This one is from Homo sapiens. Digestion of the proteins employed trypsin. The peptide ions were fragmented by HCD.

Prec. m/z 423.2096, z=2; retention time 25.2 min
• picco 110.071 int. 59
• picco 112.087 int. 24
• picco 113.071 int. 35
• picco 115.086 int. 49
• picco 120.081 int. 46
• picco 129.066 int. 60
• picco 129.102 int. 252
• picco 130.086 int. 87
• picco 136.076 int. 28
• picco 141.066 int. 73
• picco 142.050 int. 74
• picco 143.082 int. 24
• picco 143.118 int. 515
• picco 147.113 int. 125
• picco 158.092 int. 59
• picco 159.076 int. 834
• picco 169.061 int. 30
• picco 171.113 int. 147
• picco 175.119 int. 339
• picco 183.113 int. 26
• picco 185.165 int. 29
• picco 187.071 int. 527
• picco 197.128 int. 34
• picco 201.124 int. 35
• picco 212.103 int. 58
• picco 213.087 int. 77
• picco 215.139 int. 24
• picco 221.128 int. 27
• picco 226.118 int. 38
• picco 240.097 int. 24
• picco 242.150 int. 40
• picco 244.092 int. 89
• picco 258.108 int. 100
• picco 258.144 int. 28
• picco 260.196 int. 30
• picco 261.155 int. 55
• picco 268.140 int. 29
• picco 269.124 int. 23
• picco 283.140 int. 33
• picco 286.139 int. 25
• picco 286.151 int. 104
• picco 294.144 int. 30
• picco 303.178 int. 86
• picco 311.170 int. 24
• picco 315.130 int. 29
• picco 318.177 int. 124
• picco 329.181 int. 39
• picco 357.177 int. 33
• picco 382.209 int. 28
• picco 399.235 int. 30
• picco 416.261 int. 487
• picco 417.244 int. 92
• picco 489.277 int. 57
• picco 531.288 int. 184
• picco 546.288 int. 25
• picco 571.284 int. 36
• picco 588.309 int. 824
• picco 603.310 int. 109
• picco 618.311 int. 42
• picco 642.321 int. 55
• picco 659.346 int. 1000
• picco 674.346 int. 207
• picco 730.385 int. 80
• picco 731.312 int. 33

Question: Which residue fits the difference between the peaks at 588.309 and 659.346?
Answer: The gap equals 71.037 and corresponds to alanine (A), which has a residue mass of 71.037.

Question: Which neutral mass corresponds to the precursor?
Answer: 844.405 Da, calculated as (m/z − 1.00728) × 2.

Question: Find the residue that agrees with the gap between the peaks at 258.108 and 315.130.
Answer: Gap of 57.022 observed, consistent with residue mass 57.021 for glycine (G).

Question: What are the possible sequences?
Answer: N(+0.98)AAGDLQR
Certainty: 99%
Alternative assignments: none found

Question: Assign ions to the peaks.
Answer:
ion	m/z
imm. R-NH3	112.087
internal AA-CO	115.086
internal AG	129.066
internal AA	143.082
y1-NH3	158.092
a2	159.076
b2-H2O	169.061
y1	175.119
b2	187.071
b3-H2O	240.097
internal LQ	242.150
internal AGD	244.092
b3	258.108
internal GDL	286.139
y2-NH3	286.151
y2	303.178
b4	315.130
internal DLQ	357.177
y3-NH3	399.235
y3	416.261
y4	531.288
y5-NH3	571.284
y5	588.309
y6-NH3	642.321
y6	659.346
y7	730.385